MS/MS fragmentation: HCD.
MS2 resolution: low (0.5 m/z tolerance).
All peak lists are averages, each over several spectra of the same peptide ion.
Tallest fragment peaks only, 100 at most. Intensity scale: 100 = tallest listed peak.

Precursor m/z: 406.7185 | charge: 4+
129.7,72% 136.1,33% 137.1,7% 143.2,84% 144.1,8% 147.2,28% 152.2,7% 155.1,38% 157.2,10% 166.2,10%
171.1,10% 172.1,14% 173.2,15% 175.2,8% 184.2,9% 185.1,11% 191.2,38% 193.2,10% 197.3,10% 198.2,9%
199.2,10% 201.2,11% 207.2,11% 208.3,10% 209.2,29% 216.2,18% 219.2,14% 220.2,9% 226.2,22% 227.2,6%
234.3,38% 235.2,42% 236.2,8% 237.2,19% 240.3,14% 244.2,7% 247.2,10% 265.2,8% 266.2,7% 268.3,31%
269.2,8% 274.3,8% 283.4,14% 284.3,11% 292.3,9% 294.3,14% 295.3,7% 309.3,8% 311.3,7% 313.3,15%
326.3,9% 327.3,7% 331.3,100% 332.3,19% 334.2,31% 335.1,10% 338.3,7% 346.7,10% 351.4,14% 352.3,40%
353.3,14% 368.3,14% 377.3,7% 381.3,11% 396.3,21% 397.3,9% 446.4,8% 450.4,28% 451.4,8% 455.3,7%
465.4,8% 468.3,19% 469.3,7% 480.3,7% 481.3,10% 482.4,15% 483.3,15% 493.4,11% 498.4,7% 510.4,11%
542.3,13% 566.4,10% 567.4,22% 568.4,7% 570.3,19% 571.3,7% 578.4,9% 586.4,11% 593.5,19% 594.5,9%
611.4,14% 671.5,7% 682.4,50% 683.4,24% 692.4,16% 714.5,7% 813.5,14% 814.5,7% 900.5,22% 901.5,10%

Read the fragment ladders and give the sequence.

The neutral mass calculated from the precursor m/z 406.7185 and charge 4+ is 1622.845 Da.

y series from the C-terminal end, starting value H2O + H+ (19.018):
y1 147.2: +128.2 = K/Q
y2 234.3: +87.1 = S
y3 331.3: +97.0 = P
y4 468.3: +137.0 = H
y5 567.4: +99.1 = V
y6 682.4: +115.0 = D
y7 813.5: +131.1 = M
y8 900.5: +87.0 = S
What is left from the last y ion to MH+: 723.4 = residues left unassigned

b-ion ladder, read starting at the N-terminus, from a single proton (1.007):
b2 216.2: +215.2 = a mass that would fit K/Q + S, or N + T
b? 498.4: +282.2 = residues left unassigned
b? 611.4: +113.0 = L/I

The complement of y 900.5 lies 113.0 from b 611.4: L/I

So far the sequence reads [215.2][282.2]LLSMDVHPS(K/Q), with masses in place of the unread parts. L stands for leucine or isoleucine, which have the same mass.

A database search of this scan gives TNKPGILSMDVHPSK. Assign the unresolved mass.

215.2: TN, 215.091 by calculation
282.2: KPG, 282.169 by calculation
Total: 1622.845 Da calculated, 1622.845 Da from the precursor.

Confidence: 99%
Fragment matches:
  147.2 y1
  199.2 b2-17
  216.2 b2
  234.3 y2
  313.3 y3-18
  326.3 b3-18
  331.3 y3
  468.3 y4
  469.3 y4 M+1
  480.3 b5-18
  481.3 b5-17
  498.4 b5
  567.4 y5
  568.4 y5 M+1
  611.4 b6
  682.4 y6
  683.4 y6 M+1
  813.5 y7
  814.5 y7 M+1
  900.5 y8
  901.5 y8 M+1